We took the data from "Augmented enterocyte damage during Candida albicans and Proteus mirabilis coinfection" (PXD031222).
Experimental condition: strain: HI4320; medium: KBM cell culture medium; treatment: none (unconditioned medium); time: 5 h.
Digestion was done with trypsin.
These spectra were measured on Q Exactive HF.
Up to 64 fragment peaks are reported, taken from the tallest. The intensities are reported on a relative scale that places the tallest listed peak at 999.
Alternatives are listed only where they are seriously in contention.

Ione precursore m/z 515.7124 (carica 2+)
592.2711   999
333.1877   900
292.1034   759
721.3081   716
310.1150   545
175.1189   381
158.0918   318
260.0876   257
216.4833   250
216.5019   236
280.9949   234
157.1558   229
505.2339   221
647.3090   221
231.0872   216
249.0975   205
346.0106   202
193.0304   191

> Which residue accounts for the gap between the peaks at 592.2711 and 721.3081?
A difference of 129.0370 is observed; it matches glutamate (E), residue mass 129.0426.

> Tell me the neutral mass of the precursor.
First m/z − 1.00728, then × 2: 1029.410 Da.

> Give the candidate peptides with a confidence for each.
GDHESGDASR 99%

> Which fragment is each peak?
y1-NH3 158.0918, y1 175.1189, int(SGD) 260.0876, b6++ 292.1034, b3 310.1150, y3 333.1877, y5 505.2339, y6 592.2711, y7 721.3081

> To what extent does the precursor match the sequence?
Taking 515.7129 as the calculated m/z, the error equals -0.9 ppm.

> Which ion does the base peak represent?
m/z 592.2711 corresponds to y6, i.e. the last 6 residues (SGDASR), charge 1+.